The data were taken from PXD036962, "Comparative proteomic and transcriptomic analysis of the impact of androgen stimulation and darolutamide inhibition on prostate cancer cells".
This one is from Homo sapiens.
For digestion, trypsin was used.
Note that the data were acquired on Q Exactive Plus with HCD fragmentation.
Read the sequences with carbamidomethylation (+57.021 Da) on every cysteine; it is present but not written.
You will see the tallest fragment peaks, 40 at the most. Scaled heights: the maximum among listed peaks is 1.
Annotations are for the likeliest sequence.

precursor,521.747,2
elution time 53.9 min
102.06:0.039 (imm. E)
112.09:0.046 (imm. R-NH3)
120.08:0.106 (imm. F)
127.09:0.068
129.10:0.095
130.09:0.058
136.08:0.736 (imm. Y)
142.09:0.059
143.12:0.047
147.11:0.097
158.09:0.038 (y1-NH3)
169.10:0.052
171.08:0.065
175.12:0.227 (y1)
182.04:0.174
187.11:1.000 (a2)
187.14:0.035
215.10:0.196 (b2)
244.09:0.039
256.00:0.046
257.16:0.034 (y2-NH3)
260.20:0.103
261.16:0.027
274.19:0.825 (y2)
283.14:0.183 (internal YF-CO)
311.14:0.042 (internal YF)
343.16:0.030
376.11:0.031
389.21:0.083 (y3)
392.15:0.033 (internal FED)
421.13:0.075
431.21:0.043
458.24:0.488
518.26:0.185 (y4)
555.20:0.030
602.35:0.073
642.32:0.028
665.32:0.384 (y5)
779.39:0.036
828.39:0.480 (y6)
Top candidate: DVYFEDVR [99%]
Intensity explained: 72%; Bond coverage: 6 of 7; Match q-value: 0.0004; Protein: Eukaryotic elongation factor 2 kinase (EEF2K, O00418); Protein positions: 179-186; Measured neutral mass: 1041.479 Da